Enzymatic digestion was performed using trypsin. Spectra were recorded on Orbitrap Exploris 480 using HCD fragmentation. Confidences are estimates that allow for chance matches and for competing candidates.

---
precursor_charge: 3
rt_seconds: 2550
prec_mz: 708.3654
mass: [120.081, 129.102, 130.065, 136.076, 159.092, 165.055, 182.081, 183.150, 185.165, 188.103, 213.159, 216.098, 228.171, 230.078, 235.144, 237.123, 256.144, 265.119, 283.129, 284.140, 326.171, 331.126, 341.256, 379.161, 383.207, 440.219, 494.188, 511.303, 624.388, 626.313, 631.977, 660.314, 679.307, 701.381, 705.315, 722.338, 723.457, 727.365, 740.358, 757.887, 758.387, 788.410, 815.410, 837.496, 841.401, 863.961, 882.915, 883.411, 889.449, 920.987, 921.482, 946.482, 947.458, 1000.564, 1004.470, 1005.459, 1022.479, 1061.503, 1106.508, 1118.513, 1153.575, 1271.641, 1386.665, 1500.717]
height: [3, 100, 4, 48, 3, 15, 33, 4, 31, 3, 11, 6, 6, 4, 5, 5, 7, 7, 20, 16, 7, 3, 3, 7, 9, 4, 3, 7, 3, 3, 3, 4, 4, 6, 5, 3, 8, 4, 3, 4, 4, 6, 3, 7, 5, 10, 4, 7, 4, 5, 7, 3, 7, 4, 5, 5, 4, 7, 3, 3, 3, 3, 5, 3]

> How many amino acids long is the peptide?
It contains 19 residues.

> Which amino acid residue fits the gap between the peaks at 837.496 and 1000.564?
The two peaks differ by 163.068; this matches tyrosine (Y), residue mass 163.063.

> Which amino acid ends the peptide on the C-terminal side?
Residue: tyrosine (Y).

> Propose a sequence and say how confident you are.
- LVKPWVGGYTGKDPLDNTY | very strong, 99%

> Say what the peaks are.
| m/z | ion |
|---|---|
| 136.076 | imm Y |
| 159.092 | imm W |
| 182.081 | y1+ |
| 185.165 | a2+ |
| 188.103 | internal NT-CO |
| 213.159 | b2+ |
| 216.098 | internal NT |
| 228.171 | internal VK |
| 230.078 | internal DN |
| 256.144 | internal PW-CO |
| 265.119 | y2-H2O+ |
| 283.129 | y2+ |
| 284.140 | internal PW |
| 326.171 | internal DPL |
| 331.126 | internal DNT |
| 341.256 | b3+ |
| 379.161 | y3-H2O+ |
| 383.207 | internal PWV |
| 494.188 | y4-H2O+ |
| 511.303 | internal VKPW |
| 624.388 | b5+ |
| 660.314 | internal PWVGGY |
| 701.381 | b13++ |
| 705.315 | y6-NH3+ |
| 722.338 | y6+ |
| 723.457 | b6+ |
| 837.496 | b8+ |
| 863.961 | b16++ |
| 882.915 | y16-H2O++ |
| 883.411 | y16-NH3++ |
| 920.987 | b17++ |
| 921.482 | b17++ isotope |
| 947.458 | y8-H2O+ |
| 1000.564 | b9+ |
| 1004.470 | y9-H2O+ |
| 1005.459 | y9-NH3+ |
| 1022.479 | y9+ |
| 1106.508 | y10-NH3+ |

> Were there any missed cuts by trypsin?
1, located after K12.

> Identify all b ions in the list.
b2, b3, b5, b6, b8, b9, b13, b16 and b17.

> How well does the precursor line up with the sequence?
Error +0.4 ppm vs. calculated m/z 708.3651.

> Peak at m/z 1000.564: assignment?
m/z 1000.564 is labelled b9+, which refers to the first 9 residues (LVKPWVGGY), charge 1+.